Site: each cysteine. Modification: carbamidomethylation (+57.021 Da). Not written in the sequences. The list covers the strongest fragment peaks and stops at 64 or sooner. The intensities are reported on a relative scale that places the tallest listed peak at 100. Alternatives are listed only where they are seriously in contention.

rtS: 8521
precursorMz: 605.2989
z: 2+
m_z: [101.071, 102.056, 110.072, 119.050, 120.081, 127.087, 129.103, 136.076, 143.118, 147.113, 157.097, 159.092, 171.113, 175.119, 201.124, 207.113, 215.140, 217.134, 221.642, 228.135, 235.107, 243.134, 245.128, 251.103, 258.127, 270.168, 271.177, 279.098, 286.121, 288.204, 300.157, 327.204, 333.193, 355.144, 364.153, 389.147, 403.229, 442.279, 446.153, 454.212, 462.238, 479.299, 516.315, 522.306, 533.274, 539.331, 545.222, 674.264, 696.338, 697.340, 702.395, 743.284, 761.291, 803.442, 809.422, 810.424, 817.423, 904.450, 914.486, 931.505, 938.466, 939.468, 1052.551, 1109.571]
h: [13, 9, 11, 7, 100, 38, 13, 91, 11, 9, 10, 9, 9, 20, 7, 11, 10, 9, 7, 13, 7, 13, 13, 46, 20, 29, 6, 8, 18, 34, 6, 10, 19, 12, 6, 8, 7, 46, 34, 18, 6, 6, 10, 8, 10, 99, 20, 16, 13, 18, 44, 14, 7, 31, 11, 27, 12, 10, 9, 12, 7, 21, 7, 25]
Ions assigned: Imm-Q = 101.071, Imm-Y = 136.076, Imm-W = 159.092, y1 = 175.119, a2 = 251.103, y2-NH3 = 271.177, b2 = 279.098, y2 = 288.204, b3-H2O = 389.147, y3 = 403.229, y4 = 516.315, y5 = 702.395, y6 = 803.442, y7 = 931.505
Best match: DYQTWLDLR
ID confidence: confident, 99%
Molecular formula: C55H80N14O17; Error: +0.5 ppm; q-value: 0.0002; Order not fixed by the main ion series: D1-Y2

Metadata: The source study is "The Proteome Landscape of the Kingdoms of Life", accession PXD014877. Sample conditions: organism: Gallus gallus; fraction: high-pH fraction 7. The protease here was trypsin. The spectra come from Q Exactive, and fragmentation was by HCD.